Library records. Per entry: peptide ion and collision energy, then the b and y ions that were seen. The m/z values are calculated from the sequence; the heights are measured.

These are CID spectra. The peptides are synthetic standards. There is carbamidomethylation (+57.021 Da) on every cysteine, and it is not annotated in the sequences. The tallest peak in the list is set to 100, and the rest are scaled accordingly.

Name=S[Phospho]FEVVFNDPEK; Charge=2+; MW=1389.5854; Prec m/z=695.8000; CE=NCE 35
749.346 : 100 [y6];
848.415 : 81 [y7];
602.278 : 72 [y5];
642.253 : 57 [b5];
947.483 : 36 [y8];
543.185 : 35 [b4];
444.117 : 31 [b3];
488.235 : 19 [y4];
373.208 : 14 [y3];
315.074 : 13 [b2];
1018.392 : 8 [b8];
538.767 : 7 [y9++];
789.322 : 7 [b6];
903.365 : 7 [b7];
1076.526 : 6 [y9];
375.177 : 3 [y6++];
424.711 : 3 [y7++];
1244.487 : 3 [b10];
276.155 : 2 [y2];
474.245 : 2 [y8++];
612.301 : 1 [y10++];
1115.444 : 1 [b9]
END

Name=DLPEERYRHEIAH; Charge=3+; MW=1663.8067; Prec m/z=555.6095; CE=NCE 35
755.376 : 100 [b12++];
718.855 : 74 [y11++];
719.857 : 39 [b11++];
606.299 : 11 [y5];
541.286 : 10 [y8++];
663.315 : 8 [b10++];
227.114 : 4 [y2];
530.265 : 4 [b8++];
598.794 : 3 [b9++];
670.329 : 3 [y10++];
229.118 : 1 [b2];
340.198 : 1 [y3];
455.214 : 1 [b4];
469.241 : 1 [y4]
END

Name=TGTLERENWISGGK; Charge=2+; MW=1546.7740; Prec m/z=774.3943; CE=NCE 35
1200.601 : 100 [b10];
348.188 : 70 [y4];
1087.517 : 44 [b9];
1287.633 : 30 [b11];
901.437 : 29 [b8];
461.272 : 22 [y5];
1046.538 : 22 [y9];
1401.676 : 21 [b13];
1288.664 : 19 [y11];
695.360 : 17 [y12++];
1344.654 : 17 [b12];
261.156 : 16 [y3];
647.351 : 16 [y6];
761.394 : 14 [y7];
644.836 : 13 [y11++];
658.352 : 11 [b6];
787.394 : 10 [b7];
890.437 : 10 [y8];
723.870 : 8 [y13++];
1175.580 : 8 [y10];
544.262 : 5 [b9++];
701.341 : 5 [b13++];
502.251 : 3 [b5];
523.773 : 3 [y9++];
588.294 : 3 [y10++];
260.124 : 2 [b3]
END

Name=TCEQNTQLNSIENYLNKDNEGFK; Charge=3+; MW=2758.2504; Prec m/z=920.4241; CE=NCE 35
1249.593 : 100 [y21++];
1121.043 : 59 [y19++];
1064.537 : 41 [y9];
1185.072 : 37 [y20++];
949.468 : 34 [y16++];
1013.497 : 33 [y17++];
892.926 : 32 [y15++];
1176.495 : 32 [b10];
835.905 : 12 [y14++];
735.847 : 8 [y12++];
671.325 : 7 [y11++];
837.410 : 6 [y7];
1233.546 : 6 [b21++];
391.128 : 5 [b3];
519.187 : 5 [b4];
633.230 : 5 [b5];
792.389 : 5 [y13++];
594.288 : 4 [y5];
734.277 : 4 [b6];
709.315 : 3 [y6];
862.336 : 3 [b7];
951.453 : 3 [y8];
262.086 : 2 [b2];
351.203 : 2 [y3];
975.420 : 2 [b8];
1083.492 : 2 [b18++];
532.772 : 1 [y9++];
614.304 : 1 [y10++];
1089.463 : 1 [b9]
END